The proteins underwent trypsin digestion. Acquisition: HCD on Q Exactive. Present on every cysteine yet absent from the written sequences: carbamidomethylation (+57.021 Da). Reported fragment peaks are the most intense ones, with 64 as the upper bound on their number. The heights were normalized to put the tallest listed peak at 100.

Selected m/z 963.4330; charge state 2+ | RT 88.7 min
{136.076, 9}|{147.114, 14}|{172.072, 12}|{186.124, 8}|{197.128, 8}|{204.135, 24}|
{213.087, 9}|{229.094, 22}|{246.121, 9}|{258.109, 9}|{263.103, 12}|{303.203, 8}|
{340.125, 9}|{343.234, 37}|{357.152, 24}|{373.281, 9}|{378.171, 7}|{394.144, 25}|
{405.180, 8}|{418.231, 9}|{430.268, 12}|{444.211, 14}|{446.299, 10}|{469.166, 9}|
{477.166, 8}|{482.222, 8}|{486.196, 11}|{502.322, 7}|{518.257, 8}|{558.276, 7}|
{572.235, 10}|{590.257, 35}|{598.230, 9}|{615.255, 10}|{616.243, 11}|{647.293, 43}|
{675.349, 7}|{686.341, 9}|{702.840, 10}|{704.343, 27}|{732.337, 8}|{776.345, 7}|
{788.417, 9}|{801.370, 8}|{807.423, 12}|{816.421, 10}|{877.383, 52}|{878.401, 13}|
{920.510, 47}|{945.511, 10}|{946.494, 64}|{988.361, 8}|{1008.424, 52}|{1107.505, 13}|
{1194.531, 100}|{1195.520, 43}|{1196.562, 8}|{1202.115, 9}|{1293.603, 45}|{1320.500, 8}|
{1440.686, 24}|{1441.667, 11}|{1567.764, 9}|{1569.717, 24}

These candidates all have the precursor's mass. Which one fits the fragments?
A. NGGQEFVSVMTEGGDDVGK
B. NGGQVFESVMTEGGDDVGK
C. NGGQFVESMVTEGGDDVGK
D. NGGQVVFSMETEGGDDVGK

Choice A, NGGQEFVSVMTEGGDDVGK.

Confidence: very strong, 99%
Ion assignments:
147.114 y1
172.072 b2
186.124 y2-H2O
204.135 y2
229.094 b3
258.109 int(QE)
303.203 y3
340.125 b4-NH3
357.152 b4
405.180 int(QEF)
418.231 y4
469.166 b5-NH3
486.196 b5
615.255 b6-H2O
616.243 b6-NH3
647.293 y7
704.343 a7
732.337 b7
776.345 y8
877.383 y9
1008.424 y10
1107.505 y11
1194.531 y12
1293.603 y13
1440.686 y14
1569.717 y15